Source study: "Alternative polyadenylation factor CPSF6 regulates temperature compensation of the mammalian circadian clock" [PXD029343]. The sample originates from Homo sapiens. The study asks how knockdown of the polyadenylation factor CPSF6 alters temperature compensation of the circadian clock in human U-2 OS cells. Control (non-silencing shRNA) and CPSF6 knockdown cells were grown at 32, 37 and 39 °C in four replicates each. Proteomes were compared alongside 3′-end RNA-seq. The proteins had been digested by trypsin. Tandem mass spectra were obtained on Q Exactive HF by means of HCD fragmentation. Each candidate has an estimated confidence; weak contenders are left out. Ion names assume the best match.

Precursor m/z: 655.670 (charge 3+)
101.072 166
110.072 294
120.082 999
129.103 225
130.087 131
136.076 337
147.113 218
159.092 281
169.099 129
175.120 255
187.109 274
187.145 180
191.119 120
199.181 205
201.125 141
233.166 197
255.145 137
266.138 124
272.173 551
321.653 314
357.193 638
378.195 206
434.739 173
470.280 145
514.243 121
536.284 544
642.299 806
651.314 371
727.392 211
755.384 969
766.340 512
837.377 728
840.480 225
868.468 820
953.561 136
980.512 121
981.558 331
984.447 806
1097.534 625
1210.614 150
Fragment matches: y1 175.12 | y2 272.17 | y4 536.28 | y5 651.31 | y6 766.34 | y7 837.38 | y8 984.45 | y9 1097.53 | y10 1210.61 | b4 514.24 | b5 642.30 | b5++ 321.65 | b6 755.38 | b6++ 378.20 | b7 868.47 | b7++ 434.74 | b8 981.56 | y2-NH3 255.15 | a6 727.39 | a8 953.56 | imm Q 101.07 | imm F 120.08 | imm Y 136.08
Possible identities:
  RNENQLIIFADDTYPR: 0.99
Modifications: none; Theoretical neutral mass: 1963.9752 Da; Explained intensity: 74%; Bonds covered: 11 of 15; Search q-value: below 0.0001; From protein: Splicing factor 3B subunit 3 (SF3B3, Q15393)